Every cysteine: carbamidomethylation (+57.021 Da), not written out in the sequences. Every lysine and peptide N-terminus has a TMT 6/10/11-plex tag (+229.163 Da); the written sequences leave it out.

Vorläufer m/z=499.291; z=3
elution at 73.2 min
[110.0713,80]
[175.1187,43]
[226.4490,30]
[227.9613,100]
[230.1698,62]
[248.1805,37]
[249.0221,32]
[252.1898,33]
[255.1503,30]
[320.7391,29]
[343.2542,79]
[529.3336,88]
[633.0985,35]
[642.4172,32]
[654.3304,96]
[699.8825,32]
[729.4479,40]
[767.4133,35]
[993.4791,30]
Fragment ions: y1 175.1187; y6 654.3304; y7 767.4133; b1 343.2542; b2 529.3336; b3 642.4172; b4 729.4479; immonium H 110.0713; tag ion 230.1698
Proposed peptide: IWISLGGVHER
Match confidence: 99%
Could also be: -
Mods: only the fixed ones; Share of listed intensity explained: 59%; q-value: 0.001; From protein: Nitrilase and fragile histidine triad fusion protein NitFhit (NitFhit, O76464); Measured neutral mass: 1494.851 Da; Order not shown by the fragments: G6-E10

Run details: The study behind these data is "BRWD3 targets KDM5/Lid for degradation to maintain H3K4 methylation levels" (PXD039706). This sample is of Drosophila melanogaster origin. Sample conditions: material: embryos; time: 18-24 h after egg laying; extract: anti-HA immunoprecipitation; mixed conditions: BRWD3-HA IP and Oregon-R control IP, 3 replicates each. Enzyme: trypsin. Fragmentation was carried out by HCD, with Orbitrap Fusion as the instrument.